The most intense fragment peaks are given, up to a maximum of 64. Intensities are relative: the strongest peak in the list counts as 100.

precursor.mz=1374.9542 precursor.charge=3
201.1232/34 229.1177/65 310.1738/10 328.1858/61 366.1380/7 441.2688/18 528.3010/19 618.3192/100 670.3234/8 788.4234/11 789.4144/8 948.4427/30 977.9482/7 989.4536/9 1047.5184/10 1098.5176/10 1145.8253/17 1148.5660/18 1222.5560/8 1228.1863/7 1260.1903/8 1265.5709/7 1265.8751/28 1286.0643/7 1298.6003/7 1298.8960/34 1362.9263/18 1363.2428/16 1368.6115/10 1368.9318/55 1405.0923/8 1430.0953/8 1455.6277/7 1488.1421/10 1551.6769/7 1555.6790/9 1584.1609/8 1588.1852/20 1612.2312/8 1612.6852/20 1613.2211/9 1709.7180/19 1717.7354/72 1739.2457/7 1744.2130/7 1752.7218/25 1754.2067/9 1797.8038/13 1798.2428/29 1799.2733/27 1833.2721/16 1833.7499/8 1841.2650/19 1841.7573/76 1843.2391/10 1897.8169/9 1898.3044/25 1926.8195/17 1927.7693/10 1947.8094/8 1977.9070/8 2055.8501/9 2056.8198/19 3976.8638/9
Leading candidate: EVVLSC[+57.0215]PNGGSLTHTYTHIESC[+57.0215]Q[+0.9840]C[+57.0215]QDTVC[+57.0215]GLPTGTSR (very likely)
Formula: C168H268N50O63S4
Precursor mass error: +5.3 ppm
Protein's organism: Homo sapiens
Measured neutral mass: 4121.841 Da
Residues the ladder does not order: E1-V2, C6-N8, S11-L12, H14-T15, Y16-I19, S21-Q23, C24-D26, G30-L31, P32-R37
Fragment annotation: y6 (618.3192), y8 (788.4234), y9 (948.4427), y10 (1047.5184), y11 (1148.5660), y14 (1551.6769), y17 (1927.7693), y18 (2056.8198), y22(2+) (1286.0643), y24(2+) (1405.0923), y25(2+) (1455.6277), y27(2+) (1555.6790), y28(2+) (1584.1609), y29(2+) (1612.6852), y32(2+) (1798.2428), y33(2+) (1841.7573), y34(2+) (1898.3044), y34(3+) (1265.8751), y35(3+) (1298.8960), b2 (229.1177), b3 (328.1858), b4 (441.2688), b5 (528.3010), b20(2+) (1098.5176), b26(2+) (1488.1421), b28(2+) (1588.1852), y31-NH3(2+) (1709.7180), y33-NH3(2+) (1833.2721), b3-H2O (310.1738), b6-H2O (670.3234), a2 (201.1232), p-H2O(3+) (1368.9318)

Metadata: Sample: Homo sapiens. Sample details: fraction: 05. The proteins had been digested by trypsin. Precursors were fragmented using HCD.